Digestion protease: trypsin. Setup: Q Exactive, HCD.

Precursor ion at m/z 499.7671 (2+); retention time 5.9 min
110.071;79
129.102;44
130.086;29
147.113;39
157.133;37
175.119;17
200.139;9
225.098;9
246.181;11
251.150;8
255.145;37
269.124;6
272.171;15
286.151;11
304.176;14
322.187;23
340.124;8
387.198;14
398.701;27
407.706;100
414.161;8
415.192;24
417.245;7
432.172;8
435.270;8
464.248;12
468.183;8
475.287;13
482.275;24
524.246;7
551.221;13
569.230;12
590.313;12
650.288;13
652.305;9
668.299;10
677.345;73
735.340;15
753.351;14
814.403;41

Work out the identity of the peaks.
147.113 y1, 246.181 y2, 475.287 y4, 590.313 y5, 677.345 y6, 814.403 y7, 407.706 y7^2+, 464.248 y8^2+, 322.187 b3, 524.246 b5, 652.305 b6, 753.351 b7, 129.102 y1-H2O, 130.086 y1-NH3, 398.701 y7-H2O^2+, 304.176 b3-H2O, 735.340 b7-H2O, 157.133 a2, 225.098 int HS, 251.150 int LH, 340.124 int HSD, 432.172 int SDQT, 468.183 int HSDQ, 110.071 imm. H

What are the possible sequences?
ALHSDQTVK
Estimated confidence: 0.99

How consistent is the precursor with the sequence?
Calc. m/z 499.7669, error +0.4 ppm.